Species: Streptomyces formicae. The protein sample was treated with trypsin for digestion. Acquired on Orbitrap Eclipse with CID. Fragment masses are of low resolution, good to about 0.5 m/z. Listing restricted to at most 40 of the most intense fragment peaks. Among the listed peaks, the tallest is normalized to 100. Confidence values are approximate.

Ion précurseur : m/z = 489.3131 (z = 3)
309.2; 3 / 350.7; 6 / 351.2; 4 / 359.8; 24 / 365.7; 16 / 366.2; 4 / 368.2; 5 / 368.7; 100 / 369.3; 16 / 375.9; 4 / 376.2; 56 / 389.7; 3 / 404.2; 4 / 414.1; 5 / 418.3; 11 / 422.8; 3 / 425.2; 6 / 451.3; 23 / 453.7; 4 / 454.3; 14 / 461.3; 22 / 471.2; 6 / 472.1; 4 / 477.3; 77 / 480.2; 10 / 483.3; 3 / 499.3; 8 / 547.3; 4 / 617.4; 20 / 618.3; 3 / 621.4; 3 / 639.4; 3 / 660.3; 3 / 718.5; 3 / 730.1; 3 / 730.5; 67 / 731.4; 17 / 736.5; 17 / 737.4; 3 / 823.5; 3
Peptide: (+304.21)-AAGILPSTK(+304.21) (98%)
Modifications: a TMTpro tag on the N-terminus and a TMTpro tag on K9; Molecular formula: C54[13C]14H118N12[15N]4O18; Matched intensity: 62%; Cleavages seen: 5 of 8; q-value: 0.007; Source protein: Imidazoleglycerol-phosphate dehydratase (hisB, A0A291Q679); Residues: 186-194; Organism: Streptomyces formicae; Neutral mass: 1464.917 Da; Order taken from the database: A2-I4, S7-T8
Annotation: [(451.3, "y1"), (639.4, "y3"), (736.5, "y4"), (368.7, "y4^2"), (425.2, "y5^2"), (376.2, "b1"), (617.4, "b4"), (309.2, "b4^2"), (730.5, "b5"), (365.7, "b5^2"), (621.4, "y3-H2O"), (718.5, "y4-H2O"), (359.8, "y4-H2O^2"), (618.3, "b4 M+1"), (731.4, "b5 M+1"), (737.4, "y4 M+1")]